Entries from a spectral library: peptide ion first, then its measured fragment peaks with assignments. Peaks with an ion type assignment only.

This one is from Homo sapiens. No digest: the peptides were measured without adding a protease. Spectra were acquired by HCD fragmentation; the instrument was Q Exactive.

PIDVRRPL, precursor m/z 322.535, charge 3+
132.102 14 y1
183.149 150 a2
211.144 40 b2
229.118 13 internal ID
229.155 34 y2
312.203 37 y5-17^2+
320.716 999 y5^2+
326.171 138 b3
360.711 23 b6-17^2+
369.716 15 y6-17^2+
378.229 289 y6^2+
385.256 18 y3
426.257 16 y7-17^2+
434.771 494 y7^2+
524.330 28 y4-17
623.402 19 y5-17
738.425 46 y6-17
Estimated confidence: 99%